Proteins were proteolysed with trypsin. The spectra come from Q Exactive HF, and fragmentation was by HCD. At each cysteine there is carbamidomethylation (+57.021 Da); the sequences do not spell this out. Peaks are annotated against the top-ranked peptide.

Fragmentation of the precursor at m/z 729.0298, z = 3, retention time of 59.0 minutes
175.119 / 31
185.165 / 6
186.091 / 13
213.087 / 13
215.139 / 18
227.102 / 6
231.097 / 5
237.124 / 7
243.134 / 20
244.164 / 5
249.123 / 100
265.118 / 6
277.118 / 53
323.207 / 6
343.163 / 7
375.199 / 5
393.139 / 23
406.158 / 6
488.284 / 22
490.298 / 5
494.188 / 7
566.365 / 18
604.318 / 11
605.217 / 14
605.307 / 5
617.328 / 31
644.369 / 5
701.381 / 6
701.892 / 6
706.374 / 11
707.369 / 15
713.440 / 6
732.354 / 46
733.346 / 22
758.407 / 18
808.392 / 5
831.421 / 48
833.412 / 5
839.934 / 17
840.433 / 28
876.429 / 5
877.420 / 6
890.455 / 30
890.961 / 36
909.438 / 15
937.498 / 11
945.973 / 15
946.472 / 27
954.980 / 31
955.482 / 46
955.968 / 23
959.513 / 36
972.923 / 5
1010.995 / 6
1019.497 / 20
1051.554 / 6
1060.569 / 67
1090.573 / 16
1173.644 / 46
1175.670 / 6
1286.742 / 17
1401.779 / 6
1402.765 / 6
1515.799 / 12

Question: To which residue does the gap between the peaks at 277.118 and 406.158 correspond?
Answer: A difference of 129.040 is observed; it matches glutamate (E), residue mass 129.043.

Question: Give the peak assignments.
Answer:
y1 175.119
int ET-H2O 213.087
int LT 215.139
int ET 231.097
int TY-CO 237.124
int EL 243.134
a2 249.123
int TY 265.118
b2 277.118
int NDL 343.163
y3 375.199
int YND 393.139
b3 406.158
y4 488.284
int TYND 494.188
y5 617.328
y12^2 701.381
y6 732.354
y13^2 758.407
y7 831.421
y14^2 839.934
y14^2 isotope 840.433
y15^2 890.455
y15^2 isotope 890.961
y16-H2O^2 945.973
y16-NH3^2 946.472
y16^2 954.980
y16^2 isotope 955.482
y8 959.513
y17-NH3^2 1010.995
y17^2 1019.497
y9 1060.569
y10 1173.644
y11 1286.742
y12 1401.779
y13 1515.799

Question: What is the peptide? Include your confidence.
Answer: FEETYNDLLTKVDELAER
How sure: 0.99

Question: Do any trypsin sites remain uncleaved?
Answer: missed=1; after K11.

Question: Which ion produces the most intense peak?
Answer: The peak at m/z 249.123 comes from a2, that is, the first 2 residues (FE), charge 1+, minus CO.

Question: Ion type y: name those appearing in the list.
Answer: y1, y3, y4, y5, y6, y7, y8, y9, y10, y11, y12, y13, y14, y15, y16 and y17.